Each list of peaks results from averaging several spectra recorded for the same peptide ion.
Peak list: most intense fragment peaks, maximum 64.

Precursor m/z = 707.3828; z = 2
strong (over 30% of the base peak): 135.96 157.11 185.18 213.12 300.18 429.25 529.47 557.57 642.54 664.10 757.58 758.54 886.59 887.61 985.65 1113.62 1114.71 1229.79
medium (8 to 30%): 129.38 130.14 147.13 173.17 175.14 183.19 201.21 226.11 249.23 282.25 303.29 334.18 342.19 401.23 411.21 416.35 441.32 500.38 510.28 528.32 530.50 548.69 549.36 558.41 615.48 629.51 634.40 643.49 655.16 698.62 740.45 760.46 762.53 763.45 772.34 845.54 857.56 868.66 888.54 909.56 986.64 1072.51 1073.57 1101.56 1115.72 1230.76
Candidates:
1. SPDEVEDIILRK [99%]
Molecular formula: C61H104N16O22
Monoisotopic mass: 1412.7511 Da
Share of listed intensity explained: 62%
Stretches of unproven order: none
Ions assigned: 147.13 = y1 | 303.29 = y2 | 416.35 = y3 | 529.47 = y4 | 642.54 = y5 | 757.58 = y6 | 886.59 = y7 | 985.65 = y8 | 1114.71 = y9 | 1229.79 = y10 | 615.48 = y10²⁺ | 664.10 = y11²⁺ | 185.18 = b2 | 300.18 = b3 | 429.25 = b4 | 528.32 = b5 | 772.34 = b7 | 634.40 = b11²⁺ | 282.25 = b3-H2O | 411.21 = b4-H2O | 510.28 = b5-H2O | 157.11 = a2 | 401.23 = a4 | 500.38 = a5 | 698.62 = precursor-H2O²⁺ | 530.50 = y4+i | 643.49 = y5+i | 887.61 = y7+i | 986.64 = y8+i | 1115.72 = y9+i | 1230.76 = y10+i

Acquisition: Organism: Zea mays. Peptide fragmentation: HCD. Low-resolution MS/MS; allow 0.5 m/z on fragment masses.